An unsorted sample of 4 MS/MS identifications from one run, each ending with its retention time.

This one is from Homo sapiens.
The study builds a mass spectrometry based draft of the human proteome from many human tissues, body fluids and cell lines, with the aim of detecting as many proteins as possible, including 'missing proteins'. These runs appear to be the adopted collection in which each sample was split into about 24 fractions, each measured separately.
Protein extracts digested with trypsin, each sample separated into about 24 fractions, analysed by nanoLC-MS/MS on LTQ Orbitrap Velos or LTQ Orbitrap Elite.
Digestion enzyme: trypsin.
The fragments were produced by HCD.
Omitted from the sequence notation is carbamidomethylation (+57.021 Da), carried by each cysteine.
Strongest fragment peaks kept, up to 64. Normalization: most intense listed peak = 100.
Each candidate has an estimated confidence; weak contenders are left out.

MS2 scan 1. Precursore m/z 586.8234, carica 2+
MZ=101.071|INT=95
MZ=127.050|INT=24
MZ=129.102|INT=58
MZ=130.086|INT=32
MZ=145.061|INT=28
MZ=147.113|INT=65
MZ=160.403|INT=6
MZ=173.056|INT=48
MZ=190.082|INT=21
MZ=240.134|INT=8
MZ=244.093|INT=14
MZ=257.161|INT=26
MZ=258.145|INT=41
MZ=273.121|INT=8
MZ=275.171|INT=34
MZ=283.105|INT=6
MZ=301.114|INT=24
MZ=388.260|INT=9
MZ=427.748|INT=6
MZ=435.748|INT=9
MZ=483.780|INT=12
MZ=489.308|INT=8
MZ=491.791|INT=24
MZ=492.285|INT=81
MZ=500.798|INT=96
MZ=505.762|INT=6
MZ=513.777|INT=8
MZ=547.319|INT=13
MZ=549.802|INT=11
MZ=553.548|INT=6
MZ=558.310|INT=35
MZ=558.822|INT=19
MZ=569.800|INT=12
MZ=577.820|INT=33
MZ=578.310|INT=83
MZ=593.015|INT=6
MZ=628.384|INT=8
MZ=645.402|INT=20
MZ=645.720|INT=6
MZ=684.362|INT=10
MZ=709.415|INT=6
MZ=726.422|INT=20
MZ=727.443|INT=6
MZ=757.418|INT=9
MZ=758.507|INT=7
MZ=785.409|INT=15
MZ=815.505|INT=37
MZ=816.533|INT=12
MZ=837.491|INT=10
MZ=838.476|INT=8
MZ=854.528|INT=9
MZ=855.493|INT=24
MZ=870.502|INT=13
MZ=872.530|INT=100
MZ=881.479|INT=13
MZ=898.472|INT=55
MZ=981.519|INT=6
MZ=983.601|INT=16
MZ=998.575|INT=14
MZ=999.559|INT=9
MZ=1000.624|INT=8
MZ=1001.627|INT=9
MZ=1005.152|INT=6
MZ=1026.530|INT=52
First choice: GDQGGLRTLQK
Confidence: 99%
Other candidates: -
Peak assignments:
y8: 872.530
y9^2+: 500.798
immonium Q: 101.071
parent-NH3^2+: 578.310
y9-NH3^2+: 492.285
y1: 147.113
y1-H2O: 129.102
b9: 898.472
b10: 1026.530
b2: 173.056
y2-NH3: 258.145
y7: 815.505
y10^2+: 558.310
y2: 275.171
parent-H2O^2+: 577.820
y1-NH3: 130.086
a2: 145.061
y2-H2O: 257.161
y9-H2O^2+: 491.791
b3: 301.114
y5: 645.402
internal DQ: 244.093
y10-NH3^2+: 549.802
a3: 273.121
b3-H2O: 283.105
Eluted at 18.7 min

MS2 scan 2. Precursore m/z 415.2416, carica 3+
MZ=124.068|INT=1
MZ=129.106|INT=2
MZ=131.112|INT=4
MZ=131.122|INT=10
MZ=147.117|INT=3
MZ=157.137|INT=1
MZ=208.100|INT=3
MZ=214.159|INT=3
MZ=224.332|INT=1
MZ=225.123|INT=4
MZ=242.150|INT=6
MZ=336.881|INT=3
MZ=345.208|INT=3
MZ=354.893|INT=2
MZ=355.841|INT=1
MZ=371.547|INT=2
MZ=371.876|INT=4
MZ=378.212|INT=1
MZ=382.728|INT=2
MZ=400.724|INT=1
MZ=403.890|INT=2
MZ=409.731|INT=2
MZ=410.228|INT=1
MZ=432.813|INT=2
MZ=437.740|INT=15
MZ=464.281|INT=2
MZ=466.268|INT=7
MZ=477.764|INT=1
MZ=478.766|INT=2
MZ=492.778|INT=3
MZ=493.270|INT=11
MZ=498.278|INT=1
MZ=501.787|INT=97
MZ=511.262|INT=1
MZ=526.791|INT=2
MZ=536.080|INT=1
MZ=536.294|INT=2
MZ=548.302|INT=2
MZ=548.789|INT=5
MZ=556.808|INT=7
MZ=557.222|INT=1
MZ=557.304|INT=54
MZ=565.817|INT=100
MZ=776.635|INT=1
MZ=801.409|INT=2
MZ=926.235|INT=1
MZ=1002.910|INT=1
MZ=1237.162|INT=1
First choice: LQALERERTK
Confidence: 99%
Other candidates: -
Peak assignments:
y9^2+: 565.817
y8^2+: 501.787
y9-NH3^2+: 557.304
y8-NH3^2+: 493.270
y9-H2O^2+: 556.808
y7^2+: 466.268
b2: 242.150
b2-NH3: 225.123
y5^2+: 345.208
y8-H2O^2+: 492.778
y6^2+: 409.731
y6-H2O^2+: 400.724
Eluted at 14.1 min

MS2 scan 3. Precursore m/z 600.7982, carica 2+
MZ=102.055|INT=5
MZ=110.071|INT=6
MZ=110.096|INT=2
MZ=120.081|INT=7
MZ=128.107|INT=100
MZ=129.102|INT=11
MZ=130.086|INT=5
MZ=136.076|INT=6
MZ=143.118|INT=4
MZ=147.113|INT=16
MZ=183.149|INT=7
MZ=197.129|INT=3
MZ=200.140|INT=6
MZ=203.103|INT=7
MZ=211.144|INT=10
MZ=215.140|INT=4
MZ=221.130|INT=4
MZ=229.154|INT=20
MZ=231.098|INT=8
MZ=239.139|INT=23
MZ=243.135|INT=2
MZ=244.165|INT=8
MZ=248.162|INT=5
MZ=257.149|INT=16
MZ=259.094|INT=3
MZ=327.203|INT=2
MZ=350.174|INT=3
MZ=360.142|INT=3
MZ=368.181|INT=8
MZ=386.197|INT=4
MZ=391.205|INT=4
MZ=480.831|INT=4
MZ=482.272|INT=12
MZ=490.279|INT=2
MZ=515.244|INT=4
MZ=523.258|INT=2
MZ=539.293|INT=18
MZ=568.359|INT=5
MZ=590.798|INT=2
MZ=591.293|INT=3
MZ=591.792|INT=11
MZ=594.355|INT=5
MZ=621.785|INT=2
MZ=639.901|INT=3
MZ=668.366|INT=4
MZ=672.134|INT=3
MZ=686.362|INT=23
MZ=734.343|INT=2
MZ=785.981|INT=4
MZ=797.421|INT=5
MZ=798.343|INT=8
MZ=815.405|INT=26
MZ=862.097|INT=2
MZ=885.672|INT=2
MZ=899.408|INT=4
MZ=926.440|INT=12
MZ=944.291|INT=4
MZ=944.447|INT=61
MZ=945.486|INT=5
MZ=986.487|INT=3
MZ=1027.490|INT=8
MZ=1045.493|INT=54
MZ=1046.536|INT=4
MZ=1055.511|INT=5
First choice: (ac)-LTEEFGPHTK
Confidence: 99%
Other candidates: -
Peak assignments:
a1: 128.107
y8: 944.447
y9: 1045.493
y7: 815.405
b2-H2O: 239.139
y6: 686.362
a2: 229.154
y5: 539.293
b2: 257.149
y1: 147.113
y8-H2O: 926.440
y4: 482.272
parent-H2O^2+: 591.792
y1-H2O: 129.102
y9-H2O: 1027.490
b3-H2O: 368.181
internal TE: 231.098
internal TE-CO: 203.103
immonium F: 120.081
immonium H: 110.071
y1-NH3: 130.086
immonium E: 102.055
y2: 248.162
b3: 386.197
internal EE: 259.094
internal TEE: 360.142
Eluted at 31.4 min

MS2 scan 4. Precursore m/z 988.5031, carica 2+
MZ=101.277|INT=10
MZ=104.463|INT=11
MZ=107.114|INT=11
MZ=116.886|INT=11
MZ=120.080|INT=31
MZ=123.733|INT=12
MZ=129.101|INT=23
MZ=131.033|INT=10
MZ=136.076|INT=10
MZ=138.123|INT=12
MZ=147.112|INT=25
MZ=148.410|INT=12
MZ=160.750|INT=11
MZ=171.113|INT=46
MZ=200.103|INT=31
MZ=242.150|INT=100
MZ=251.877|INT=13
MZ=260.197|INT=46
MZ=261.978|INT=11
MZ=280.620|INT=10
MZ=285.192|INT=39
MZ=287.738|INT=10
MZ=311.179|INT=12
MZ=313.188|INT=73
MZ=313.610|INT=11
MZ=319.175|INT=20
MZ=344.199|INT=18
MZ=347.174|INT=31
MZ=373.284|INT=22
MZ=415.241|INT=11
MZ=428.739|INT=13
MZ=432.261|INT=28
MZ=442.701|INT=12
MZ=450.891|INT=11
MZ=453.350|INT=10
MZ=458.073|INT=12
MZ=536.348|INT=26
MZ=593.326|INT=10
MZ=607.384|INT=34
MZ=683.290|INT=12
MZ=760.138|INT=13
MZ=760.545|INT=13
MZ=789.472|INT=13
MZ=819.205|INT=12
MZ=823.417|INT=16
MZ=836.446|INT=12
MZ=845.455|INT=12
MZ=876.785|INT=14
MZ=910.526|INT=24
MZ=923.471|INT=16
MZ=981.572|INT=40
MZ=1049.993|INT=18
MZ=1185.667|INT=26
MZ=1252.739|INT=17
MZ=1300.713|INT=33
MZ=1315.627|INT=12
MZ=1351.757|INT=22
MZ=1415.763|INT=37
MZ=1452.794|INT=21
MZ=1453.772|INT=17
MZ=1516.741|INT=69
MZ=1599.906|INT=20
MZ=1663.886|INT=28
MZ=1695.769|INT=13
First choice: IGAAFTDDGFAM(ox)GVAYILK
Confidence: 90%
Other candidates: -
Peak assignments:
b3: 242.150
b4: 313.188
y14: 1516.741
y2: 260.197
b2: 171.113
a4: 285.192
y5: 607.384
internal GAA: 200.103
immonium F: 120.080
internal GAAF: 347.174
y4: 536.348
y1: 147.112
y1-H2O: 129.101
y3: 373.284
y11^2+: 593.326
immonium Y: 136.076
Eluted at 59.6 min